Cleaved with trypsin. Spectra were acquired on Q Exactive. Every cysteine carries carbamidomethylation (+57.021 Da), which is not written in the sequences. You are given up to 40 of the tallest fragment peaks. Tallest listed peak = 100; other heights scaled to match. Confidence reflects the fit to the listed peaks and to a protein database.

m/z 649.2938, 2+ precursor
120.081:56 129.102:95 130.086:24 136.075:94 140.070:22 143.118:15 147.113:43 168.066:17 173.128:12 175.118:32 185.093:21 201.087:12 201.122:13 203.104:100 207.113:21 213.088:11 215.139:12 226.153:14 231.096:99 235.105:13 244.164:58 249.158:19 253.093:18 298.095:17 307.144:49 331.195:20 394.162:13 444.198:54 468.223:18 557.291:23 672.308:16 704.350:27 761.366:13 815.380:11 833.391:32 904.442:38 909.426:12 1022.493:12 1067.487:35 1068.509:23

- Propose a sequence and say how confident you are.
  TEYAEFLHCK
Confidence in the match: very high

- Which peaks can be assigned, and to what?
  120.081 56 imm F
129.102 95 y1-H2O
130.086 24 y1-NH3
136.075 94 imm Y
140.070 22 ?
143.118 15 ?
147.113 43 y1
168.066 17 ?
173.128 12 ?
175.118 32 ?
185.093 21 ?
201.087 12 int AE
201.122 13 ?
203.104 100 a2
207.113 21 int YA-CO
213.088 11 b2-H2O
215.139 12 ?
226.153 14 ?
231.096 99 b2
235.105 13 int YA
244.164 58 ?
249.158 19 ?
253.093 18 ?
298.095 17 int HC
307.144 49 y2
331.195 20 ?
394.162 13 b3
444.198 54 y3
468.223 18 ?
557.291 23 y4
672.308 16 ?
704.350 27 y5
761.366 13 ?
815.380 11 y6-H2O
833.391 32 y6
904.442 38 y7
909.426 12 ?
1022.493 12 ?
1067.487 35 y8
1068.509 23 ?

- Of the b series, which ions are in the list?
  b2 and b3.

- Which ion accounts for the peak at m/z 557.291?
  The peak at m/z 557.291 comes from y4, that is, the last 4 residues (LHCK), charge 1+.

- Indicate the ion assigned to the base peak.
  m/z 203.104 is due to a2, that is, the first 2 residues (TE), charge 1+, minus CO.